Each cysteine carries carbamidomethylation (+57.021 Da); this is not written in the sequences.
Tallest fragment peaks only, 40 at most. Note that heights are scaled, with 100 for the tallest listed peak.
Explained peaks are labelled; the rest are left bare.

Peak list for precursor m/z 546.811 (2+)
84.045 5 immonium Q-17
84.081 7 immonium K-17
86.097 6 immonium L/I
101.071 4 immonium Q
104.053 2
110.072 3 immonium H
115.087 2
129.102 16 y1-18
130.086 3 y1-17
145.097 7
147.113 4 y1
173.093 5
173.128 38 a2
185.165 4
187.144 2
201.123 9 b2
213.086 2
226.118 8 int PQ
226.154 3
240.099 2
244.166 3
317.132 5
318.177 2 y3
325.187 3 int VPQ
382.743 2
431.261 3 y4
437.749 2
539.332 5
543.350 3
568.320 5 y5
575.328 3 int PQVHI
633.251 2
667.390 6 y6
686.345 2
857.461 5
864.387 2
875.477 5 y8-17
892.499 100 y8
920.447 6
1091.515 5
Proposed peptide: TVPQVHINGK
ID confidence: very strong
Could also be: none found
Formula: C48H81N15O14
Calculated mass: 1091.6087 Da
Intensity explained: 76%
Bond coverage: 6 of 9
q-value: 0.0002
Protein: Glutaredoxin-2, mitochondrial (NEMVEDRAFT_v1g227249, A7SJ69)
Location: 72-81
Species: Nematostella vectensis
Observed mass: 1091.607 Da

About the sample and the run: The sample is from Nematostella vectensis. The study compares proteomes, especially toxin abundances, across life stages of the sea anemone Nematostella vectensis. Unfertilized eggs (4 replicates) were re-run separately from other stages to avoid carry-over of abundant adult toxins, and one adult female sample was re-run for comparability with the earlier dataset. The enzyme used for digestion was trypsin. Acquisition was done on Q Exactive. Note that fragments of known charge are reported as if singly charged.